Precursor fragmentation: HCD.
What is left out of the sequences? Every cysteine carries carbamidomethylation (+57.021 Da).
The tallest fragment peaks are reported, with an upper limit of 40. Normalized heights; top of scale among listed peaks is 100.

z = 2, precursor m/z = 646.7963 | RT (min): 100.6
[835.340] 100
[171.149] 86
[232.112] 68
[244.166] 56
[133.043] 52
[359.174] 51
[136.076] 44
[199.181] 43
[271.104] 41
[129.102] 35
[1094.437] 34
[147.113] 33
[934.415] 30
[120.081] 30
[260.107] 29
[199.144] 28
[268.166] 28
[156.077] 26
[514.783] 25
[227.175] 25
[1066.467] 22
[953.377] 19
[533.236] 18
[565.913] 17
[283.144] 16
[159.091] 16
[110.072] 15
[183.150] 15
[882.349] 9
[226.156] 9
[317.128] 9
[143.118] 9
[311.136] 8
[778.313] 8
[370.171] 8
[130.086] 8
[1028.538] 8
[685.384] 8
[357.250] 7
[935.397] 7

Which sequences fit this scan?
VVCVGMNYVDH [99%]

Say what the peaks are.
| m/z | ion |
|---|---|
| 110.072 | H immonium |
| 133.043 | C(cam) immonium |
| 136.076 | Y immonium |
| 156.077 | y1 |
| 171.149 | a2 |
| 199.144 | b2 |
| 232.112 | internal VC-28 |
| 260.107 | internal VC |
| 271.104 | y2 |
| 317.128 | internal CVG |
| 359.174 | b3 |
| 370.171 | y3 |
| 533.236 | y4 |
| 778.313 | y6 |
| 835.340 | y7 |
| 934.415 | y8 |
| 1094.437 | y9 |

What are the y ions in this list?
y1, y2, y3, y4, y6, y7, y8 and y9.

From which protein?
Oxaloacetate tautomerase FAHD2B, mitochondrial (FAHD2B, Q6P2I3), residues 108 to 118; the same sequence is also encoded elsewhere (other genes: 1).

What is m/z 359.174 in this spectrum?
At m/z 359.174: b3, corresponding to the first 3 residues (VVC), charge 1+.